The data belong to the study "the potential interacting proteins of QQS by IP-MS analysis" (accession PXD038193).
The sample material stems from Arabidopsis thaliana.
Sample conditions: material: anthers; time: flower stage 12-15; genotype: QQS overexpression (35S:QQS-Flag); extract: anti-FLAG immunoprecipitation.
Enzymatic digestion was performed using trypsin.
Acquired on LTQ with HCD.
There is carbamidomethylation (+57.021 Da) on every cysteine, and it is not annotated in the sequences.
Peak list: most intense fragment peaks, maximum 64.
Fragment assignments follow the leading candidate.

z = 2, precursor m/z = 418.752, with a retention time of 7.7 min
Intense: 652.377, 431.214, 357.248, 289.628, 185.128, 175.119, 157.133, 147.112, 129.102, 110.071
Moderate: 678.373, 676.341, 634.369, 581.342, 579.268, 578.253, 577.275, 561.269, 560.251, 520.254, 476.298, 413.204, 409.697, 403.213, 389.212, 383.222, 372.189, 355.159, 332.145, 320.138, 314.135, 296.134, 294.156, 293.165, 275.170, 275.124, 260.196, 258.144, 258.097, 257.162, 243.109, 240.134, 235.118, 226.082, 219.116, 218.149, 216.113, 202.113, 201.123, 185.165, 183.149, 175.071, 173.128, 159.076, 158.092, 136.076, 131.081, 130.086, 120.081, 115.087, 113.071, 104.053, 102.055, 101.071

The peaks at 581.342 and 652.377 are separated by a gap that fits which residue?
The spacing comes out at 71.035. That corresponds to alanine (A), residue mass 71.037.

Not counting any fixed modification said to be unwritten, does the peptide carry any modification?
No, none.

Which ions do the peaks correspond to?
y1+ +K 147.112 | y2+ +I 260.196 | y3+ +P 357.248 | y5+ +SH 581.342 | y6+ +A 652.377 | b2+ +AL 185.128 | y1-H2O+ 129.102 | y1-NH3+ 130.086 | y4-H2O+ 476.298 | y6-H2O+ 634.369 | a2+ 157.133 | int(ASH) 296.134 | imm H 110.071

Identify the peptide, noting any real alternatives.
ALASHPIK [very strong, 98%]
Probable second peptide in the scan: HHGVM[Oxidation]VGMNQK, 3+, precursor 418.53. Ions: b2+ 275.124 | y2+ 275.170 | b3+ 332.145 | y3+ 389.212 | b4+ 431.214 | y4+ 520.254 | y5+ 577.275 | b5+ 578.253 | y6+ 676.341